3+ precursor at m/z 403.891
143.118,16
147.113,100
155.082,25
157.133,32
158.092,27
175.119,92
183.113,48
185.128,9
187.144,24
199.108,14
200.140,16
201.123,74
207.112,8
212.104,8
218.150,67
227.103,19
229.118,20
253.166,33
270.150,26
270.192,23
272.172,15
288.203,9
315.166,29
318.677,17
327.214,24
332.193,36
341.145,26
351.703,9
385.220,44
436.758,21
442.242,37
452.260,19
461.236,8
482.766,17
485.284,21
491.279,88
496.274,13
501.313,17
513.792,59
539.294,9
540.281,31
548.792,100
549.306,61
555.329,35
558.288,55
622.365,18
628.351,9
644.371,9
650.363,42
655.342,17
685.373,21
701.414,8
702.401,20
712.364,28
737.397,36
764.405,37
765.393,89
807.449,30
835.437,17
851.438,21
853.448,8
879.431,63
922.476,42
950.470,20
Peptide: LDLRGPPENAK, probability 0.99
Mods: none; Elemental formula: C52H88N16O17; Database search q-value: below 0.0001; Precursor neutral mass: 1208.651 Da; Order not shown by the fragments: L3-R4
Assigned peaks: y1 at 147.113, y2-18 at 200.140, a2 at 201.123, y2 at 218.150, b2 at 229.118, y3-17 at 315.166, int. LRG at 327.214, y3 at 332.193, int. PEN at 341.145, int. DLR at 385.220, int. DLRG at 442.242, y4 at 461.236, y9-17^2 at 482.766, y9^2 at 491.279, y5-18 at 540.281, y10^2 at 548.792, b5 at 555.329, y5 at 558.288, y6 at 655.342, y7 at 712.364, y8-17 at 851.438

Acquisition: Organism(s): Equus caballus. The digestion used trypsin. Peptide fragmentation: HCD.